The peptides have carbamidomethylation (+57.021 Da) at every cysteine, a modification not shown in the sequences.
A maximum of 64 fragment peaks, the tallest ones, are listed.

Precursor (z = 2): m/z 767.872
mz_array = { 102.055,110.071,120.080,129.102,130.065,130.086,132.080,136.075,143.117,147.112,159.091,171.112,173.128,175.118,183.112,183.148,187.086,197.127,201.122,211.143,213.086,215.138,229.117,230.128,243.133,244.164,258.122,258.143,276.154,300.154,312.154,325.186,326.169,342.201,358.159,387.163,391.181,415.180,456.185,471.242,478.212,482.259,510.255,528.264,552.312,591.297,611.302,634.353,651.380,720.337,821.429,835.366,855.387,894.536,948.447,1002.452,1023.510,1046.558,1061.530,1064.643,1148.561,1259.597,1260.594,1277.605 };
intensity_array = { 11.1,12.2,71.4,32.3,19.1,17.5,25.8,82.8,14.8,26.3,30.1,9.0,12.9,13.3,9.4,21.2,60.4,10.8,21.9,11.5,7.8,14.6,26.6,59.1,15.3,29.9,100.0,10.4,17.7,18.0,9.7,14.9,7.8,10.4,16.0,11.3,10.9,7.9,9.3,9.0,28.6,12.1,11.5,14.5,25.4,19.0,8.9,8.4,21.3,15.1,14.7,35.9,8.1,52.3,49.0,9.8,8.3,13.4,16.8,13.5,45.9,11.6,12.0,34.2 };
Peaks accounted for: 258.122 (b2); 230.128 (a2); 948.447 (y8); 1148.561 (y10); 835.366 (y7); 1277.605 (y11); 129.102 (y1-H2O); 159.091 (imm W); 478.212 (y4); 147.112 (y1); 591.297 (y5); 276.154 (y2); 130.086 (y1-NH3); 1061.530 (y9); 358.159 (int. LDE); 720.337 (y6); 387.163 (b3); 102.055 (imm E); 391.181 (y3); 342.201 (int. LLD); 258.143 (y2-H2O); 456.185 (b4-H2O); 471.242 (int. LLDE)
Putative IDs:
#1 AWESLLDELSDEK, 90%
Mods: none | Chemical formula: C67H103N15O26 | Share of listed intensity explained: 44% | Bonds covered: 11 of 12 | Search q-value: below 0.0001 | Precursor neutral mass: 1533.729 Da

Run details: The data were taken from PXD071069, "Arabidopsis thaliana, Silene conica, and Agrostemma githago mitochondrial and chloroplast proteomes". Sample conditions: organism: Arabidopsis thaliana; strain: Col-0; material: purified chloroplasts from rosette leaves; time: about 9 weeks after sowing; medium: potting mix, short day (10 h light); extract: PreOmics iST lysis, S-trap tryptic digest. Proteolysis: trypsin. Instrument: Q Exactive HF (fragmentation by HCD).